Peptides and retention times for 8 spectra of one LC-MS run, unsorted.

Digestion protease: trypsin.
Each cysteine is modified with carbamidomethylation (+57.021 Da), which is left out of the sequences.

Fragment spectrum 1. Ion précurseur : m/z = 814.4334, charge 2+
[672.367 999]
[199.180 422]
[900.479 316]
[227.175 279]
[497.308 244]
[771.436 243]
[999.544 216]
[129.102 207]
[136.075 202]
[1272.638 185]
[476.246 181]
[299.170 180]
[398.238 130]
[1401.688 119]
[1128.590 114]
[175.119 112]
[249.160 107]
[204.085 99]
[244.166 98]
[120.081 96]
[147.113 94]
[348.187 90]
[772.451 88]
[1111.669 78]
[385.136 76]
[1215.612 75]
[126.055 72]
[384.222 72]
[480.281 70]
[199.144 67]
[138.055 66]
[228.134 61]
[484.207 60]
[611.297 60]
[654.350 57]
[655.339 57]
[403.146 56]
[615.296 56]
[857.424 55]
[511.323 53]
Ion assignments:
y1-H2O+ 129.102
y1+ 147.113
a2+ 199.180
b2+ 227.175
int VGA 228.134
y3+ 348.187
int EGSE 403.146
y5+ 476.246
b6-H2O+ 611.297
y7-H2O+ 654.350
y7-NH3+ 655.339
y7+ 672.367
y8+ 771.436
b8+ 857.424
y9+ 900.479
y10+ 999.544
y11+ 1128.590
y12+ 1215.612
y13+ 1272.638
y14+ 1401.688
Proposed peptide: LLEGSEVEVPVGANSK
P(correct): 99%
RT: 72.3 min

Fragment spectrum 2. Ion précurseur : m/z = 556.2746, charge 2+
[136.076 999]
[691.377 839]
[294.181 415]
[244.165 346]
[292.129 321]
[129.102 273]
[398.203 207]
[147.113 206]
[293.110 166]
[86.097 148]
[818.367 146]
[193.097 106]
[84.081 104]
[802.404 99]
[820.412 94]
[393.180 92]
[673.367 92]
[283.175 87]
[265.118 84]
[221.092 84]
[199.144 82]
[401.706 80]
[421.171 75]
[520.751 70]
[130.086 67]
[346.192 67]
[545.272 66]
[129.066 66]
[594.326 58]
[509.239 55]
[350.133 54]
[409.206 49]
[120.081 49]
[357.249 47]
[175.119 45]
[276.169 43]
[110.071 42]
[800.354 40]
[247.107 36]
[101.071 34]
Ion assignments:
immonium K-NH3 84.081
a2+ 101.071
immonium F 120.081
b2+ 129.066
y1-H2O+ 129.102
y1-NH3+ 130.086
immonium Y 136.076
y1+ 147.113
int GY-CO 193.097
int GY 221.092
y2-H2O+ 276.169
int PGK 283.175
b3+ 292.129
y2+ 294.181
y6++ 346.192
int GYE 350.133
a4+ 393.180
int PGKD 398.203
y7-H2O++ 401.706
y3+ 409.206
b4+ 421.171
y9++ 520.751
int PGKDF 545.272
y5+ 594.326
y6-H2O+ 673.367
y6+ 691.377
b8-H2O+ 800.354
y7-H2O+ 802.404
b8+ 818.367
y7+ 820.412
Proposed peptide: AGYEPGKDFK
P(correct): 99%
RT: 26.1 min

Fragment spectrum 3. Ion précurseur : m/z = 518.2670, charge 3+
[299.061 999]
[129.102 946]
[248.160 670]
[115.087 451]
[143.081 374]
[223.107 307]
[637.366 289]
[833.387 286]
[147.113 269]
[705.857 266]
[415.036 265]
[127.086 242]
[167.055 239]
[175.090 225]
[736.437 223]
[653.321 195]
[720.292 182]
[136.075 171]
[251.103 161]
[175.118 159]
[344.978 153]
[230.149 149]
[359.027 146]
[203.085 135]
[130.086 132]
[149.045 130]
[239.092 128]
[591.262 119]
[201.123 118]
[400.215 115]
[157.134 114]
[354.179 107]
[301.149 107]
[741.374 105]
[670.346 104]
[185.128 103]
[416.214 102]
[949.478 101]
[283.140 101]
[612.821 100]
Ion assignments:
a2+ 115.087
y1-H2O+ 129.102
y1-NH3+ 130.086
b2+ 143.081
y1+ 147.113
y2-H2O+ 230.149
y2+ 248.160
y6++ 354.179
y10++ 612.821
b12++ 653.321
y11++ 670.346
y12++ 705.857
y13++ 741.374
y8+ 949.478
Proposed peptide: AAADKFLETKDDTK
P(correct): 99%
RT: 29.6 min

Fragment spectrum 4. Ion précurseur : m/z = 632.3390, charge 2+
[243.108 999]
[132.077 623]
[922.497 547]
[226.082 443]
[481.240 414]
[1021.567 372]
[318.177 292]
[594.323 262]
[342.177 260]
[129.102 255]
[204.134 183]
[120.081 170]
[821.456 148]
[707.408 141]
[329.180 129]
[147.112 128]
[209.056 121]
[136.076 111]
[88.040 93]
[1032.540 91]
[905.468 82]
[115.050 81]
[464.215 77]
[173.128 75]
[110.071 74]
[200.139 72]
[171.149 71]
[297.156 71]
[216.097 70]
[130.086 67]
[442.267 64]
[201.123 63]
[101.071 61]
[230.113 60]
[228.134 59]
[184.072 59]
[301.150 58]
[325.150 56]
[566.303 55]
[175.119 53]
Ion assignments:
immonium Q 101.071
y1-H2O+ 129.102
y1-NH3+ 130.086
immonium Y 136.076
y1+ 147.112
int VT-CO 173.128
int QV-CO 200.139
int VT 201.123
y2+ 204.134
int TN 216.097
b2-NH3+ 226.082
int QV 228.134
b2+ 243.108
y3-NH3+ 301.150
y3+ 318.177
b3-NH3+ 325.150
int QVT 329.180
b3+ 342.177
int TNLL 442.267
y4-NH3+ 464.215
y4+ 481.240
y5+ 594.323
y6+ 707.408
y7+ 821.456
y8-NH3+ 905.468
y8+ 922.497
y9+ 1021.567
Proposed peptide: NQVTNLLYNGK
P(correct): 99%
RT: 68.4 min

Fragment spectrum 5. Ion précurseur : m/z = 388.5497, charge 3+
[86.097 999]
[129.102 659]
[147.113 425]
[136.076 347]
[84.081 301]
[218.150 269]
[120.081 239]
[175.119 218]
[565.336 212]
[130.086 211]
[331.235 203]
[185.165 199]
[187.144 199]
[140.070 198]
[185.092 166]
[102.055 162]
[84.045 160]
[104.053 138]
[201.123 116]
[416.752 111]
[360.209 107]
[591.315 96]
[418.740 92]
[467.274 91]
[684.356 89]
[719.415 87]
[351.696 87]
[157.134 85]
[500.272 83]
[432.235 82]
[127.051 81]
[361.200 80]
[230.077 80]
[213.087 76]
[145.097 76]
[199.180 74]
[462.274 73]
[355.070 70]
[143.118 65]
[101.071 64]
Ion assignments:
immonium E-H2O 84.045
immonium K-NH3 84.081
immonium L/I 86.097
a1+ 102.055
immonium M 104.053
y1-H2O+ 129.102
y1-NH3+ 130.086
y1+ 147.113
y2-NH3+ 201.123
b2-H2O+ 213.087
y2+ 218.150
y3+ 331.235
y6-NH3++ 351.696
y6++ 360.209
y7++ 416.752
y4+ 462.274
y8++ 467.274
y5+ 591.315
b6-H2O+ 684.356
y6+ 719.415
Proposed peptide: ETTLKEMLAK
P(correct): 99%
RT: 49.5 min

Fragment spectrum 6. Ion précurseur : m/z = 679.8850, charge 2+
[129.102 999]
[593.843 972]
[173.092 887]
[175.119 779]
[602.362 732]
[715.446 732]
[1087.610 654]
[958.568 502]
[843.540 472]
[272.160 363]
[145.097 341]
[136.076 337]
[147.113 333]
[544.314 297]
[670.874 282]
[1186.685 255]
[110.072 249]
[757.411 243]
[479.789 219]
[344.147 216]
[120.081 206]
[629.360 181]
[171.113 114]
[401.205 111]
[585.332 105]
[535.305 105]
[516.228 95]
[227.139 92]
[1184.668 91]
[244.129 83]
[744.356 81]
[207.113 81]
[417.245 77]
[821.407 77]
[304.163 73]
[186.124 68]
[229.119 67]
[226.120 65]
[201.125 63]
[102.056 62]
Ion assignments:
immonium E 102.056
a2+ 145.097
int AV 171.113
b2+ 173.092
y1+ 175.119
int GK 186.124
int VE-CO 201.125
int VE 229.119
int DK 244.129
b3+ 272.160
y2+ 304.163
int VED 344.147
b4+ 401.205
y3+ 417.245
y8++ 479.789
b5+ 516.228
y9-H2O++ 535.305
y9++ 544.314
y5-NH3+ 585.332
y10++ 593.843
y5+ 602.362
y11++ 629.360
parent-H2O++ 670.874
y6+ 715.446
b7+ 757.411
y7+ 843.540
y8+ 958.568
y9+ 1087.610
b11+ 1184.668
y10+ 1186.685
Proposed peptide: TAVEDKLGKLER
P(correct): 99%
RT: 35.8 min

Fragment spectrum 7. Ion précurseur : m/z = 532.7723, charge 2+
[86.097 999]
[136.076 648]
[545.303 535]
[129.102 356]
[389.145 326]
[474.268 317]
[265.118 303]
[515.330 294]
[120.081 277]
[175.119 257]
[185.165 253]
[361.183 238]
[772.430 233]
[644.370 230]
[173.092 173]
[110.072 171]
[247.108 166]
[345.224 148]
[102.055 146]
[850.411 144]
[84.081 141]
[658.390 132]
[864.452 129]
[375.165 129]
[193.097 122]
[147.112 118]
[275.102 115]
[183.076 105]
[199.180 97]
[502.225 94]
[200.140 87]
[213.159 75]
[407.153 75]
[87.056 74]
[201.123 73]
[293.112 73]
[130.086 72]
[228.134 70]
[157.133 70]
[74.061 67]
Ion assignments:
immonium L/I 86.097
a1+ 102.055
immonium Y 136.076
a2+ 173.092
y1+ 175.119
b2-H2O+ 183.076
int GIG 228.134
y3+ 345.224
int GYEG 407.153
y5+ 515.330
y6+ 644.370
y8+ 864.452
Proposed peptide: EAGYEGIGLR
P(correct): 99%
RT: 59.4 min

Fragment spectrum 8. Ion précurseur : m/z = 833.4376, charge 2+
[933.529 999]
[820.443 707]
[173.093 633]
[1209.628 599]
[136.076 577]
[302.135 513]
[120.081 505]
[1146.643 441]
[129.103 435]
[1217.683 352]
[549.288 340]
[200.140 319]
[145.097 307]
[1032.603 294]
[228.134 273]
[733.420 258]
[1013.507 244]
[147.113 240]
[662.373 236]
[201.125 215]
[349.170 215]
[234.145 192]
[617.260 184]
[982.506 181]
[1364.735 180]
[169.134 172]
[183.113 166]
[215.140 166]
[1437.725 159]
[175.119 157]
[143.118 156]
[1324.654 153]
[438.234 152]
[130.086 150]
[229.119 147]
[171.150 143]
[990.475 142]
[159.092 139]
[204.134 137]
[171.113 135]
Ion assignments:
immonium F 120.081
y1-H2O+ 129.103
y1-NH3+ 130.086
a2+ 145.097
y1+ 147.113
b2+ 173.093
int LS-H2O 183.113
int LS 201.125
int ID 229.119
y2+ 234.145
b3+ 302.135
y3+ 349.170
y5+ 549.288
b6-NH3+ 617.260
y6+ 662.373
y7+ 733.420
y8+ 820.443
y9+ 933.529
y10+ 1032.603
y11+ 1146.643
y12+ 1217.683
y13+ 1364.735
Proposed peptide: TAEFANVLSALSIDSK
P(correct): 99%
RT: 109.1 min